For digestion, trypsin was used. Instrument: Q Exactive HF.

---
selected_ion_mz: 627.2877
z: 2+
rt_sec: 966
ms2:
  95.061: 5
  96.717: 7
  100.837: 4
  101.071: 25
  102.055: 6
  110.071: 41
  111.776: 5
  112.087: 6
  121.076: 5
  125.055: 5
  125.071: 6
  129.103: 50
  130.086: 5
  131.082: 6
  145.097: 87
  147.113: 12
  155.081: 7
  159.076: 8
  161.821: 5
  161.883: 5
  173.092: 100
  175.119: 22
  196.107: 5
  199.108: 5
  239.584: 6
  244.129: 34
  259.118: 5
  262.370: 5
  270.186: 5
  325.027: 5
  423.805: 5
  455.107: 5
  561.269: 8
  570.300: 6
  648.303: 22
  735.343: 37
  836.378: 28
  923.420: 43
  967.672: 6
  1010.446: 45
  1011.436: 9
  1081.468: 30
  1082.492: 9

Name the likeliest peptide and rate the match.
TAASSTSSSNANR, 99%

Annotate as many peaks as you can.
112.09: immonium R-NH3; 131.08: internal AS-CO; 145.10: a_2; 155.08: b_2-H2O; 159.08: internal AS; 173.09: b_2; 175.12: y_1; 244.13: b_3; 561.27: y_5; 648.30: y_6; 735.34: y_7; 836.38: y_8; 923.42: y_9; 1010.45: y_10; 1081.47: y_11

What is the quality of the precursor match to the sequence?
Using the theoretical m/z of 627.2895, one obtains an error of -2.8 ppm.

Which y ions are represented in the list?
y1, y5, y6, y7, y8, y9, y10 and y11.

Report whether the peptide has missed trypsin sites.
No.

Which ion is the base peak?
Identity of m/z 173.092: b_2 - the first 2 residues (TA), charge 1+.